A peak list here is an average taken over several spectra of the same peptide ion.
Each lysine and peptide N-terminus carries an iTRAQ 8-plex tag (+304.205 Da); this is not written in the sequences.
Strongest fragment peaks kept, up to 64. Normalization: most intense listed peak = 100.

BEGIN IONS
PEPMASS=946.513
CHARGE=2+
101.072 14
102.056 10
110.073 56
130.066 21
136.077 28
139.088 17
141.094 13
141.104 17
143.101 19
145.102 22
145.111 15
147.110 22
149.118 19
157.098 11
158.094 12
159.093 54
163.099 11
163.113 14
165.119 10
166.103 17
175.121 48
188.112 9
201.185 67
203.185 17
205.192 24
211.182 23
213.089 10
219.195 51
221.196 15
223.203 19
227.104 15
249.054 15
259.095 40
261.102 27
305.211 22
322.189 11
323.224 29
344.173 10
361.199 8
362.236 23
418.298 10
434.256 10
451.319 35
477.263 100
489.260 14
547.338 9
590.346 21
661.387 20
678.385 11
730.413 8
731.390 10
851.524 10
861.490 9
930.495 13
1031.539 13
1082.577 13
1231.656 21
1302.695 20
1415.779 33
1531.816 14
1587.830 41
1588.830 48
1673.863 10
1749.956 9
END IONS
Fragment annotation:
* 101.072 = Imm-Q
* 102.056 = Imm-E
* 158.094 = y1-NH3
* 159.093 = Imm-W
* 175.121 = y1
* 305.211 = cleaved tag
* 344.173 = y2-NH3
* 361.199 = y2
* 362.236 = b1
* 477.263 = b2
* 489.260 = y3
* 590.346 = b3
* 661.387 = b4
* 730.413 = b5-H2O
* 731.390 = y5
* 861.490 = b6
* 930.495 = y7
* 1031.539 = y8
* 1231.656 = y10
* 1302.695 = y11
* 1415.779 = y12
* 1531.816 = b12
Potential peptides:
  GDLASITAQLEQWR (firm, 99%)
Modified residues: only the fixed ones; Intensity explained: 36%; Cleavages seen: 10 of 13; Species: Escherichia coli; Residues the ladder does not order: S5-I6, A8-Q9, L10-E11

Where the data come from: Species of origin: Escherichia coli. The spectra were recorded with HCD fragmentation.